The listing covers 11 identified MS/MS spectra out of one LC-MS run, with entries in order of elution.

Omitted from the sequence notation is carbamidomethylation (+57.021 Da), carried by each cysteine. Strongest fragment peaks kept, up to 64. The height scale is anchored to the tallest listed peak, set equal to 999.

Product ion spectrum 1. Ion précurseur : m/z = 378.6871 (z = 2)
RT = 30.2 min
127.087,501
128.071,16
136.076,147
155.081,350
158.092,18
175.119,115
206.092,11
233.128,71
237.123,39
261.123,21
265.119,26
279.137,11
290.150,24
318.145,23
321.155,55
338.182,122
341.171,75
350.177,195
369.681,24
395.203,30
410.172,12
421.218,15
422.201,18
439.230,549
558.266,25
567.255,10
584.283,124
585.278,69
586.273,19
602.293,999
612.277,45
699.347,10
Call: GPYTYR, 0.99
Calculated mass: 755.3602 Da
Neutral mass: 755.360 Da
Peak labels: 602.293 is y4, 439.230 is y3, 127.087 is a2, 155.081 is b2, 350.177 is y5^2, 136.076 is immonium Y, 584.283 is y4-18, 338.182 is y2, 175.119 is y1, 341.171 is y5-18^2, 233.128 is int. PY-28, 321.155 is y2-17, 237.123 is int. YT-28, 265.119 is int. YT, 369.681 is prec-18^2, 290.150 is a3, 318.145 is b3, 261.123 is int. PY, 422.201 is y3-17, 158.092 is y1-17, 421.218 is y3-18, 699.347 is y5

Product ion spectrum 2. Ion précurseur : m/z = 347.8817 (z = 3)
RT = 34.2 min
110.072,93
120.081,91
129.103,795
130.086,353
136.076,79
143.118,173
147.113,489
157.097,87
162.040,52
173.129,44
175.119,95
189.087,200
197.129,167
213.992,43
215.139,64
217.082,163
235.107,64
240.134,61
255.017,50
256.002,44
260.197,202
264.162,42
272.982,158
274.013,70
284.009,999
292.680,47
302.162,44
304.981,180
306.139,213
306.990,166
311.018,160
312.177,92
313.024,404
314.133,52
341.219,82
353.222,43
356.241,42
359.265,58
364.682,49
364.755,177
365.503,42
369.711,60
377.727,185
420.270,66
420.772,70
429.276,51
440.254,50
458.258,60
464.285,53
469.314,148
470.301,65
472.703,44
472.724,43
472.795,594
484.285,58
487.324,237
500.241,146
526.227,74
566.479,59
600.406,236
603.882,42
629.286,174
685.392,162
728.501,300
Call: PSEKIQVLK, 0.99
Calculated mass: 1040.6230 Da
Protein: Platelet glycoprotein 4 (CD36, P16671)
Neutral mass: 1040.623 Da
Peak labels: 129.103 is y1-18, 472.795 is y8^2, 147.113 is y1, 130.086 is y1-17, 728.501 is y6, 487.324 is y4, 600.406 is y5, 260.197 is y2, 364.755 is y6^2, 469.314 is y4-18, 157.097 is a2, 341.219 is int. IQV, 420.772 is y7-18^2+i, 420.270 is y7-18^2, 470.301 is y4-17, 458.258 is int. SEKI, 359.265 is y3, 314.133 is b3, 429.276 is y7^2, 356.241 is y6-17^2

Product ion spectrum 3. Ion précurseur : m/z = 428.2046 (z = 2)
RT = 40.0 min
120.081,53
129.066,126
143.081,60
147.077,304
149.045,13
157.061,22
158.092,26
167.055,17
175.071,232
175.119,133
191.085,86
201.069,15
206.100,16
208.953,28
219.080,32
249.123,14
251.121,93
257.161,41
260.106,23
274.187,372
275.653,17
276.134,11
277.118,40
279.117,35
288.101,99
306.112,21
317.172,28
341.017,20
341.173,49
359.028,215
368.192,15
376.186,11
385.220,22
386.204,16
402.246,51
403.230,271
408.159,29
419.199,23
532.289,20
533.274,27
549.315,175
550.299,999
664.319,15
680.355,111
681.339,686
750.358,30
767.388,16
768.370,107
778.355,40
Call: SSMFQ[Deamidated]VR, 0.99
Calculated mass: 854.3956 Da
Protein: Platelet glycoprotein 4 (CD36, P16671)
Neutral mass: 854.395 Da
Peak labels: 550.299 is y4, 681.339 is y5, 274.187 is y2, 147.077 is a2, 403.230 is y3, 175.071 is b2, 175.119 is y1, 768.370 is y6, 288.101 is b3-18, 251.121 is int. MF-28, 191.085 is int. SM-28, 120.081 is immonium F, 341.173 is y5^2, 257.161 is y2-17, 277.118 is int. FQ[Deamidated], 279.117 is int. MF, 219.080 is int. SM, 750.358 is y6-18, 408.159 is int. MFQ[Deamidated], 533.274 is y4-17, 158.092 is y1-17, 419.199 is prec-18^2, 385.220 is y3-18, 157.061 is b2-18, 306.112 is b3, 532.289 is y4-18, 275.653 is y4^2, 386.204 is y3-17, 201.069 is int. SM-18, 664.319 is y5-17, 249.123 is int. FQ[Deamidated]-28, 376.186 is int. FQ[Deamidated]V

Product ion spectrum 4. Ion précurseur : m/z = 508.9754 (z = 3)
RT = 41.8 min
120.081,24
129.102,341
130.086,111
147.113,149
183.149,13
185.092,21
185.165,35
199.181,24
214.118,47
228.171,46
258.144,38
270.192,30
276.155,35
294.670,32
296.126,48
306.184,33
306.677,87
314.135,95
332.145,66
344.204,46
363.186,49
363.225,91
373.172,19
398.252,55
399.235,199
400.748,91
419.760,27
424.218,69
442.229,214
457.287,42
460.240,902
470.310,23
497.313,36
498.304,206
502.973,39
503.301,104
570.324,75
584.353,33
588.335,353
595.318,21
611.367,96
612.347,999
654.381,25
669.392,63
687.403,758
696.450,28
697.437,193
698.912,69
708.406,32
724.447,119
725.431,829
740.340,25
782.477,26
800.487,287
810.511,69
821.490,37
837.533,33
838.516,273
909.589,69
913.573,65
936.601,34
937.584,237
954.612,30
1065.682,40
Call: RLQ[Deamidated]VNLLVKPSEK, 0.95
Calculated mass: 1523.9035 Da
Protein: Platelet glycoprotein 4 (CD36, P16671)
Neutral mass: 1523.904 Da
Peak labels: 612.347 is b5, 460.240 is y4, 725.431 is b6, 687.403 is y6, 588.335 is y5, 129.102 is y1-18, 800.487 is y7, 838.516 is b7, 937.584 is b8, 442.229 is y4-18, 498.304 is b4, 399.235 is b3, 697.437 is a6, 147.113 is y1, 130.086 is y1-17, 503.301 is prec-17^3, 314.135 is int. PSE, 400.748 is y7^2, 306.677 is b5^2, 570.324 is y5-18, 909.589 is a8, 913.573 is y8, 669.392 is y6-18, 363.186 is y3, 296.126 is int. PSE-18, 214.118 is int. VN, 344.204 is y6^2, 228.171 is int. VK, 457.287 is y8^2, 1065.682 is b9, 502.973 is prec-18^3, 258.144 is y2-18, 821.490 is b7-17, 276.155 is y2, 584.353 is a5, 708.406 is b6-17, 294.670 is y5^2, 270.192 is b2, 419.760 is b7^2, 782.477 is y7-18, 470.310 is a4, 185.092 is int. PS, 595.318 is b5-17

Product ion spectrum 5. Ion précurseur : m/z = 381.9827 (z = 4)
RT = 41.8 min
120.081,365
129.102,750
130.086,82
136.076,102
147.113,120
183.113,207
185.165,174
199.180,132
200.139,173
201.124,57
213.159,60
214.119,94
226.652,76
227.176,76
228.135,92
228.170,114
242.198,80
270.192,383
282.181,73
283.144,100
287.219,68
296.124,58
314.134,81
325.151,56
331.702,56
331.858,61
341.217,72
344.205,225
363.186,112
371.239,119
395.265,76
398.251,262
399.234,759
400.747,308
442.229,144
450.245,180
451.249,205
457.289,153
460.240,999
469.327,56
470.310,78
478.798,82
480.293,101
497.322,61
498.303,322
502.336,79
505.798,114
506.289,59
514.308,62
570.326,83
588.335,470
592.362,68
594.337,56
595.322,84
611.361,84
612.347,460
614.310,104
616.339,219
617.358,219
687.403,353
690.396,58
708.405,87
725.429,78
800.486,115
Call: RLQ[Deamidated]VNLLVKPSEK, 0.95
Calculated mass: 1523.9035 Da
Protein: Platelet glycoprotein 4 (CD36, P16671)
Neutral mass: 1523.902 Da
Peak labels: 460.240 is y4, 399.234 is b3, 129.102 is y1-18, 588.335 is y5, 612.347 is b5, 270.192 is b2, 687.403 is y6, 498.303 is b4, 400.747 is y7^2, 344.205 is y6^2, 185.165 is int. LV-28, 200.139 is int. NL-28, 457.289 is y8^2, 442.229 is y4-18, 199.180 is int. LL-28, 147.113 is y1, 371.239 is a3, 800.486 is y7, 228.170 is int. VK, 505.798 is y9-17^2, 363.186 is y3, 480.293 is b4-18, 214.119 is int. VN, 228.135 is int. NL, 708.405 is b6-17, 595.322 is b5-17, 570.326 is y5-18, 130.086 is y1-17, 314.134 is int. PSE, 242.198 is a2, 470.310 is a4, 725.429 is b6, 227.176 is int. LL, 341.217 is int. NLL, 514.308 is y9^2, 213.159 is int. LV, 296.124 is int. PSE-18, 594.337 is b5-18

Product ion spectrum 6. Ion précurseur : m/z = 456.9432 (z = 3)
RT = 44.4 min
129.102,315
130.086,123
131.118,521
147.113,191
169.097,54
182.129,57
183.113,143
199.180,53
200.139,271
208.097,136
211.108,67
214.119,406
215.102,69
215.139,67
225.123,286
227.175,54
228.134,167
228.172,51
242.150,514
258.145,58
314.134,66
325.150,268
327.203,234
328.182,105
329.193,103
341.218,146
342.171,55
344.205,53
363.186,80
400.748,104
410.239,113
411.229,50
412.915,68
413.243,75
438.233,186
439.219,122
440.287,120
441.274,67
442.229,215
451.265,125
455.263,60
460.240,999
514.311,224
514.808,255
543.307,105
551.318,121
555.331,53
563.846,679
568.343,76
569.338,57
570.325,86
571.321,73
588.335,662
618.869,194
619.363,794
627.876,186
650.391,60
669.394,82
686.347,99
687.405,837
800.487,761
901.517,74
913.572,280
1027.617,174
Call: LQVNLLVKPSEK via the M+1 peak, 0.90
Calculated mass: 1366.8184 Da
Protein: Platelet glycoprotein 4 (CD36, P16671)
Neutral mass: 1367.808 Da (M+1 peak)
Peak labels: 460.240 is y4, 687.405 is y6, 619.363 is y11-17^2, 800.487 is y7, 563.846 is y10^2, 588.335 is y5, 242.150 is b2, 214.119 is int. VN, 129.102 is y1-18, 225.123 is b2-17, 913.572 is y8, 200.139 is int. QV-28, 514.808 is y9^2+i, 327.203 is int. VNL, 514.311 is y9^2, 442.229 is y4-18, 618.869 is y11-18^2, 147.113 is y1, 627.876 is y11^2, 438.233 is b4-17, 1027.617 is y9, 228.134 is int. QV, 341.218 is b3, 130.086 is y1-17, 551.318 is b5-17, 440.287 is int. VNLL, 400.748 is y7^2, 570.325 is y5-18, 669.394 is y6-18, 363.186 is y3, 568.343 is b5, 314.134 is int. PSE, 455.263 is b4, 258.145 is y2-18, 227.175 is int. LL, 344.205 is y6^2, 555.331 is y10-17^2, 199.180 is int. LL-28, 228.172 is int. VK

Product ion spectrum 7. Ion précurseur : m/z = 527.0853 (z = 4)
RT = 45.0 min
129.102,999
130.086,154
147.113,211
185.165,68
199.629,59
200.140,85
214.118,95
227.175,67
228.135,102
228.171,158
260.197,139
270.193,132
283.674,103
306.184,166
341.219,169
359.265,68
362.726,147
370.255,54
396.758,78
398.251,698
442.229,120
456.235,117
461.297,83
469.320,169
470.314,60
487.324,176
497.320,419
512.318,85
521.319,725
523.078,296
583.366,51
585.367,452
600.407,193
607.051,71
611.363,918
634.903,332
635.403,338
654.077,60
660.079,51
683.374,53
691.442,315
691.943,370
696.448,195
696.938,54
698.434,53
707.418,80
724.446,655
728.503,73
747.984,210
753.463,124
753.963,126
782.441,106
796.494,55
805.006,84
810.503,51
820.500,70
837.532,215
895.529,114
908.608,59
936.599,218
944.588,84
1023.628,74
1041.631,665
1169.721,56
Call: RLQVNLLVKPSEKIQVLK, 0.99
Calculated mass: 2104.3096 Da
Protein: Platelet glycoprotein 4 (CD36, P16671)
Neutral mass: 2104.312 Da
Peak labels: 129.102 is y1-18, 611.363 is b5, 521.319 is y9^2, 398.251 is b3, 1041.631 is y9, 724.446 is b6, 585.367 is y10^2, 497.320 is b4, 691.943 is y12^2+i, 635.403 is y11^2+i, 634.903 is y11^2, 691.442 is y12^2, 936.599 is b8, 837.532 is b7, 147.113 is y1, 747.984 is y13^2, 696.448 is a6, 600.407 is y5, 487.324 is y4, 341.219 is int. LQV, 306.184 is b5^2, 228.171 is int. VK, 130.086 is y1-17, 362.726 is b6^2, 260.197 is y2, 270.193 is b2, 753.963 is b13^2+i, 753.463 is b13^2, 442.229 is int. KPSE, 228.135 is int. QV, 214.118 is int. VN, 200.140 is int. QV-28, 512.318 is y9-18^2, 805.006 is y14^2, 461.297 is y12^3, 707.418 is b6-17, 1023.628 is y9-18, 728.503 is y6, 820.500 is b7-17, 359.265 is y3, 227.175 is int. LL, 199.629 is b3^2, 908.608 is a8, 1169.721 is y10, 796.494 is y14-17^2, 370.255 is a3, 683.374 is int. PSEKIQ, 583.366 is a5

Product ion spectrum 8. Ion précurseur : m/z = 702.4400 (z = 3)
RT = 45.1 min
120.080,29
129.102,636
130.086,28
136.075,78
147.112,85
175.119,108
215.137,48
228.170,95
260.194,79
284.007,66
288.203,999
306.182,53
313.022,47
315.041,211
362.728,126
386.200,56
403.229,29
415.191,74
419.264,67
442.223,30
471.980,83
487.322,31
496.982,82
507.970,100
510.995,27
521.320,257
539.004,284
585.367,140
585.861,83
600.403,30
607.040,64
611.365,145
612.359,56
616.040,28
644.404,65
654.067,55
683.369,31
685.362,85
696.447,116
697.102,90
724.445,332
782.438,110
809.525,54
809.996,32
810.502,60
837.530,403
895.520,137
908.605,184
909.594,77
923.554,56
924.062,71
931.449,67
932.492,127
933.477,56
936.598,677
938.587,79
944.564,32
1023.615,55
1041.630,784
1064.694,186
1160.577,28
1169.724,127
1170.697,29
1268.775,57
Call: RLQVNLLVKPSEKIQVLK, 0.90
Calculated mass: 2104.3096 Da
Protein: Platelet glycoprotein 4 (CD36, P16671)
Neutral mass: 2104.298 Da
Peak labels: 1041.630 is y9, 936.598 is b8, 129.102 is y1-18, 837.530 is b7, 724.445 is b6, 521.320 is y9^2, 1064.694 is b9, 908.605 is a8, 611.365 is b5, 585.367 is y10^2, 1169.724 is y10, 362.728 is b6^2, 696.447 is prec-18^3, 228.170 is int. VK, 147.112 is y1, 260.194 is y2, 924.062 is b16^2+i, 419.264 is b7^2, 810.502 is b14^2+i, 1268.775 is y11, 923.554 is b16^2, 1023.615 is y9-18, 306.182 is b5^2, 944.564 is y8, 809.996 is b14^2, 683.369 is int. PSEKIQ, 487.322 is y4, 600.403 is y5, 130.086 is y1-17

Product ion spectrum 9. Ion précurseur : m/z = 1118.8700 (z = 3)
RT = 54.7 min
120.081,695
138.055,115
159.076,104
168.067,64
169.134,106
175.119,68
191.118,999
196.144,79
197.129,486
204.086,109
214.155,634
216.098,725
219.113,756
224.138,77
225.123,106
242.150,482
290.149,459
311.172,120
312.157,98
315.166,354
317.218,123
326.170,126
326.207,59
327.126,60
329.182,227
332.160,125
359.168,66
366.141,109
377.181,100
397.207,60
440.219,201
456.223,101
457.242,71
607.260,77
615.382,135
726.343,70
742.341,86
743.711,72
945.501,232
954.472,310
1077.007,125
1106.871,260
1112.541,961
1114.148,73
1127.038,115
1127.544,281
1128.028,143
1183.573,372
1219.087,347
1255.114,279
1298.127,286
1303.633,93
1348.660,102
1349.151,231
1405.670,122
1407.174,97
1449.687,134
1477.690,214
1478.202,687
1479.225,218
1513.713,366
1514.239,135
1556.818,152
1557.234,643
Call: QLSAGSN[Deamidated]TSAALTEDGRLFMWGDNSEGQIGLK, 0.90
Calculated mass: 3353.5834 Da
Protein: X-linked retinitis pigmentosa GTPase regulator (RPGR, Q92834)
Neutral mass: 3353.588 Da
Peak labels: 216.098 is int. SAG, 120.081 is immonium F, 1478.202 is y28^2, 1557.234 is y30^2, 214.155 is a2, 242.150 is b2, 1183.573 is y21^2, 1513.713 is y29^2, 1219.087 is y22^2, 954.472 is y17^2, 1298.127 is y24^2, 1127.544 is y20^2+i, 945.501 is y9, 1349.151 is y25^2+i, 329.182 is b3, 440.219 is b5-17, 615.382 is y6, 1449.687 is y27^2, 317.218 is y3, 311.172 is b3-18, 1127.038 is y20^2, 225.123 is b2-17, 159.076 is int. SA, 1348.660 is y25^2, 312.157 is b3-17, 1303.633 is y12, 742.341 is b8-18, 224.138 is b2-18, 457.242 is b5

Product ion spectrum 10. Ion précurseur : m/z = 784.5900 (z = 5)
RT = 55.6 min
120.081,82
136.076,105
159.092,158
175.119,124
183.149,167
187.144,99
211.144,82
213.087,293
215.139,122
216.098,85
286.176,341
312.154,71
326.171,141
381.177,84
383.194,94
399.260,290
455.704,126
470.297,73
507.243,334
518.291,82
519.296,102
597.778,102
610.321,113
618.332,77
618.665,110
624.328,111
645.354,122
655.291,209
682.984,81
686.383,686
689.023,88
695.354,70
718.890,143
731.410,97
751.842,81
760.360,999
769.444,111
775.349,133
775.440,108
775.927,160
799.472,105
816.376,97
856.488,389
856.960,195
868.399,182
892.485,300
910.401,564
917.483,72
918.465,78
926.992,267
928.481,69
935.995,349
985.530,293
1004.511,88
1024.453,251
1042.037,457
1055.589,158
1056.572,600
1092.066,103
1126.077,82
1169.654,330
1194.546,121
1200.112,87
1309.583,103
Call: [Acetyl]-EGRPVYISLPHFLYASPDVSEPIDGLNPNEEEHR, 0.90
Calculated mass: 3917.8860 Da
Protein: Platelet glycoprotein 4 (CD36, P16671)
Neutral mass: 3917.914 Da
Peak labels: 760.360 is y13^2, 910.401 is y7, 507.243 is y13^3, 1024.453 is y8, 655.291 is y11^2, 868.399 is y15^2, 326.171 is int. PID, 455.704 is y7^2, 175.119 is y1, 1194.546 is y10, 610.321 is int. PIDGLN, 136.076 is immonium Y, 1309.583 is y11, 597.778 is y10^2, 383.194 is int. PIDG, 120.081 is immonium F, 751.842 is y13-17^2, 682.984 is y18^3, 312.154 is int. PDV

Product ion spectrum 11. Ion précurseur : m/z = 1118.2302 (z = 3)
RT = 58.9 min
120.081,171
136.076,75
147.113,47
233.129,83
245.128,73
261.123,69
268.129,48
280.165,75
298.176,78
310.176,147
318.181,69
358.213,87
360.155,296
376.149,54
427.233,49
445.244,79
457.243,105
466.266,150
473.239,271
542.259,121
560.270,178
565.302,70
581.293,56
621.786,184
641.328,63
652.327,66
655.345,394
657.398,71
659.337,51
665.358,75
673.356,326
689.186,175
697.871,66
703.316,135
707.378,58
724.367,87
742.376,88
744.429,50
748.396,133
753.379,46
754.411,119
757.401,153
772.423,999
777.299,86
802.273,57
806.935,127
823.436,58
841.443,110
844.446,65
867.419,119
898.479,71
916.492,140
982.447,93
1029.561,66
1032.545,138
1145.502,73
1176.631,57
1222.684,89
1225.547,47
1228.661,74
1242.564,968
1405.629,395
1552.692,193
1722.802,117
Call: DPFLSLVPYPVTTTVGLFYPYN[Deamidated]NTADGVYK, 0.95
Calculated mass: 3351.6591 Da
Protein: Platelet glycoprotein 4 (CD36, P16671)
Neutral mass: 3351.669 Da
Peak labels: 772.423 is b7, 1242.564 is y11, 1405.629 is y12, 655.345 is b6-18, 673.356 is b6, 360.155 is b3, 473.239 is b4, 1552.692 is y13, 621.786 is y11^2, 560.270 is b5, 120.081 is immonium F, 466.266 is y4, 310.176 is y2, 1032.545 is b9, 703.316 is y12^2, 542.259 is b5-18, 754.411 is b7-18, 867.419 is y8, 1722.802 is y15, 457.243 is int. VPYP, 982.447 is y9, 358.213 is int. PFL, 233.129 is int. PY-28, 445.244 is a4, 298.176 is int. PVT, 136.076 is immonium Y, 280.165 is int. PVT-18, 1228.661 is b11, 245.128 is int. PF, 1145.502 is y10, 657.398 is int. PFLSLV, 261.123 is int. PY, 318.181 is int. GLF, 652.327 is y6, 581.293 is y5, 376.149 is int. PYN[Deamidated], 659.337 is int. PYPVTT, 744.429 is a7, 1225.547 is y11-17, 147.113 is y1, 753.379 is y7

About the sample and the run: The biological material was derived from Homo sapiens. Protein digestion was performed with trypsin. Fragment ions were generated by HCD.